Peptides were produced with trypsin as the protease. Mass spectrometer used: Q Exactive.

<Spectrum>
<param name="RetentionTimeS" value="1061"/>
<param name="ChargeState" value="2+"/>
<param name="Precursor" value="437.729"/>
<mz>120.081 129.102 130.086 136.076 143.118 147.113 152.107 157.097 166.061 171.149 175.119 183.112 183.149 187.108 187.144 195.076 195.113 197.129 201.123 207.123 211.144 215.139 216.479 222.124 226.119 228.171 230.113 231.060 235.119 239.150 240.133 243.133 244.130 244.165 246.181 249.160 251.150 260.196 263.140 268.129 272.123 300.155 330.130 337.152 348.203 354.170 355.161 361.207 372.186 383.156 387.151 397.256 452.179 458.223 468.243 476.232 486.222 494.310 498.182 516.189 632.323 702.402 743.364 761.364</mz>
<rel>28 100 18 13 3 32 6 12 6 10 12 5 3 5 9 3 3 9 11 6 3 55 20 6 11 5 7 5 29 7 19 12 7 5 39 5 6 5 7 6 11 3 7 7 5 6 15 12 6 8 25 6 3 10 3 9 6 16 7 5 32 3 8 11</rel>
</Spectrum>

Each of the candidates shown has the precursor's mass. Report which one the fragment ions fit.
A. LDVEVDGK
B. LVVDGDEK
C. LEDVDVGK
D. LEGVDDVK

(D)

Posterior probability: 99%
Peak identities: 129.102 y1-18, 130.086 y1-17, 147.113 y1, 215.139 a2, 228.171 y2-18, 243.133 b2, 246.181 y2, 272.123 GVD internal, 300.155 b3, 330.130 VDD internal, 361.207 y3, 372.186 y7-18^2, 387.151 GVDD internal, 458.223 y4-18, 476.232 y4, 632.323 y6, 743.364 y7-18, 761.364 y7